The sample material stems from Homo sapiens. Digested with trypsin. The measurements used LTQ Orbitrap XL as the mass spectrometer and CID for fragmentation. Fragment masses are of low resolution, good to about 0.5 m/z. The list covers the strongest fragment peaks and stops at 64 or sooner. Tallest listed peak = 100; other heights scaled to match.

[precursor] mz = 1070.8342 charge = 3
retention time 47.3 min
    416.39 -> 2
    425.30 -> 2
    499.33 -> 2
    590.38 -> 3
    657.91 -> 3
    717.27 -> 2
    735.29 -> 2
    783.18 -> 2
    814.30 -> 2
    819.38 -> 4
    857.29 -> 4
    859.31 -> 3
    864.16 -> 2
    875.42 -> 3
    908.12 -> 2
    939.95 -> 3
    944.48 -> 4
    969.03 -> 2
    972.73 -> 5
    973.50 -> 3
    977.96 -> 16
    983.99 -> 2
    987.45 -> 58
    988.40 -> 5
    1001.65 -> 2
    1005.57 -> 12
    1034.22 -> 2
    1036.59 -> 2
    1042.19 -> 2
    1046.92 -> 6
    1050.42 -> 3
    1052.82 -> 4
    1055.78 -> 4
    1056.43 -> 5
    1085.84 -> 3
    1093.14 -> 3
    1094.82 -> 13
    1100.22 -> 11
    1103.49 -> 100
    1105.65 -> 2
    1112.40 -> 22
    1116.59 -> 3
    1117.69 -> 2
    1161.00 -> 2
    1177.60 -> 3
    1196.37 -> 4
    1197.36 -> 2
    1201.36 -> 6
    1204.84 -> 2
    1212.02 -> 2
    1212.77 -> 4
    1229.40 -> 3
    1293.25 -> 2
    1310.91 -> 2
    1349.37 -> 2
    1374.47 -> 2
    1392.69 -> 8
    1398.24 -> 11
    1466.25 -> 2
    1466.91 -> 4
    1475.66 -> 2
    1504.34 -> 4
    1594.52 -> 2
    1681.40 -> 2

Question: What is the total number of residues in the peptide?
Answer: It contains 30 residues.

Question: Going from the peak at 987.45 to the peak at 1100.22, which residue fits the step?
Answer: A gap of 112.77 fits leucine or isoleucine (L/I), residue mass 113.08.

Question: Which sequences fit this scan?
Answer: NFPPSQDASGDLYTTSSQLTLPATQC(pam)PDGK (90%)

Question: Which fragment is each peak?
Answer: 590.38 -> y5; 657.91 -> y12^2; 819.38 -> y7; 857.29 -> b8; 939.95 -> b18-H2O^2; 944.48 -> b9; 987.45 -> y9; 988.40 -> y9 M+1; 1005.57 -> b19^2; 1100.22 -> y10; 1103.49 -> b21-H2O^2; 1112.40 -> b21^2; 1116.59 -> b11; 1117.69 -> b11 M+1; 1161.00 -> b22^2; 1177.60 -> y22^2; 1229.40 -> b12; 1392.69 -> b13; 1398.24 -> b26^2; 1466.25 -> y28-H2O^2; 1504.34 -> b28^2; 1594.52 -> b15

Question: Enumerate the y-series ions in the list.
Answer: y5, y7, y9, y10, y12 and y22.